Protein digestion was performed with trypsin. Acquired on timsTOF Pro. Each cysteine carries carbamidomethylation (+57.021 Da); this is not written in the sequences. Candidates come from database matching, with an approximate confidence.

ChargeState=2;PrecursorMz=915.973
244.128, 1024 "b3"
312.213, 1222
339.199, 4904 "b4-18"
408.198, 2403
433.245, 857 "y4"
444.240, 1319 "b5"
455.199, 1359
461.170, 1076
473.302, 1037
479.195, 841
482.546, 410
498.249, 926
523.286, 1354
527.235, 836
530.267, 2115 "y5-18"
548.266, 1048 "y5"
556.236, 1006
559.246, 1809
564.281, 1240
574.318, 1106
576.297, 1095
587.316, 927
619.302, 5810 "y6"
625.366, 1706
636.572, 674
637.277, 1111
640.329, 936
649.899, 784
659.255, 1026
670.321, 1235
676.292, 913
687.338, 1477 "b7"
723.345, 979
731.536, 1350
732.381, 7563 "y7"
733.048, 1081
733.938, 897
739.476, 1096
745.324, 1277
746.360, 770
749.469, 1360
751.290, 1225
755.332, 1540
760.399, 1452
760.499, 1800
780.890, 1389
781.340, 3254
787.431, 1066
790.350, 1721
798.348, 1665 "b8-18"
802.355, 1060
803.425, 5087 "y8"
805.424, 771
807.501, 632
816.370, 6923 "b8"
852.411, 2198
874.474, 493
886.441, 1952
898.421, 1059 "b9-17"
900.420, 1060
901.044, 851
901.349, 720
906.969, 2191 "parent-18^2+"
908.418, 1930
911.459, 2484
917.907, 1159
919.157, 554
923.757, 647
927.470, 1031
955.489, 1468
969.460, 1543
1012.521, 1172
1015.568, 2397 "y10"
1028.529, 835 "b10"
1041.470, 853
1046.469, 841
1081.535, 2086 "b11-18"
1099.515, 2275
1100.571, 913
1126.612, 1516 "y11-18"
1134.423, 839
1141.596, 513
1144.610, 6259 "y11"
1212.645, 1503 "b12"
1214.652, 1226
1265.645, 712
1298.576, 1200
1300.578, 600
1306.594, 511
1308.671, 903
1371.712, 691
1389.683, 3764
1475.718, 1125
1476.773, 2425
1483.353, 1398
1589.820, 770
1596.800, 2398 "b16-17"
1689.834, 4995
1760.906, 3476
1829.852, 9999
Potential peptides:
1) AATISDQEVIALADQSAK (secure, 99%)
Mods: none; Elemental formula: C77H131N21O30; Residues the ladder does not order: A1-T3, I4-S5, D6-Q7, V9-I10, Q15-K18